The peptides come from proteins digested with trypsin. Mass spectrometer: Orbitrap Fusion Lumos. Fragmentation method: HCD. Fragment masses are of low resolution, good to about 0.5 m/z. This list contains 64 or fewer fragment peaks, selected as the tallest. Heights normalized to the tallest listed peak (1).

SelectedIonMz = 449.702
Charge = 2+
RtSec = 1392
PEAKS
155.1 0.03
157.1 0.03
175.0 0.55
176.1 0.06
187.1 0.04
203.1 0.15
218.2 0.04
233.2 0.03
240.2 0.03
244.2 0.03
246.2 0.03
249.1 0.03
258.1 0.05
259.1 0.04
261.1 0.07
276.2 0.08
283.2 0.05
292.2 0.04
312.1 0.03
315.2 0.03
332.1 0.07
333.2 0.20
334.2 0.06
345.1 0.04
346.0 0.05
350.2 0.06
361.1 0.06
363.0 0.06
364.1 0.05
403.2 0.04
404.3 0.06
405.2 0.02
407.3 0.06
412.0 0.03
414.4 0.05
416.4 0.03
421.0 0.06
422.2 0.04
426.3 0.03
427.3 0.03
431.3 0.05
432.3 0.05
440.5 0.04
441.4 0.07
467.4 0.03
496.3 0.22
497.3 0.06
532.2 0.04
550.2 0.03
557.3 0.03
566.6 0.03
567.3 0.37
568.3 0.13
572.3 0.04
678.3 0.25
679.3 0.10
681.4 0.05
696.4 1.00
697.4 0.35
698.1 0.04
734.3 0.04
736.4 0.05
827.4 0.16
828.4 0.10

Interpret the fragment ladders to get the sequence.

Converting the precursor at m/z 449.702 (2+) to neutral mass gives 897.389 Da.

The y-ion series, read from the C-terminus, with a start of 19.018 (water plus a proton):
y2 276.2: +257.2 = a mass that would fit A + W, or E + K/Q, or R + T
y3 333.2: +57.0 = G
y4 496.3: +163.1 = Y
y5 567.3: +71.0 = A
y6 696.4: +129.1 = E
y7 827.4: +131.0 = M
From the final y ion to the full peptide (MH+): 71.0 = A

From the N-terminus, the b series, with one proton (1.007) as its origin:
b2 203.1: +202.1 = a mass that would fit A + M, or C + V, or D + S, or T + T
b3 332.1: +129.0 = E
b4 403.2: +71.1 = A

Putting the steps together: AMEAYG{257.2}. This is not a full sequence.

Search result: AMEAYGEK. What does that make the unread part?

- EK: calculated 257.138, observed 257.2
The whole peptide comes to 897.390 Da, against 897.389 measured.

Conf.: 99%
Peak labels:
175.0: a2+
203.1: b2+
276.2: y2+
332.1: b3+
333.2: y3+
403.2: b4+
496.3: y4+
497.3: y4+ M+1
567.3: y5+
568.3: y5+ M+1
678.3: y6-H2O+
696.4: y6+
697.4: y6+ M+1
734.3: b7-H2O+
827.4: y7+
828.4: y7+ M+1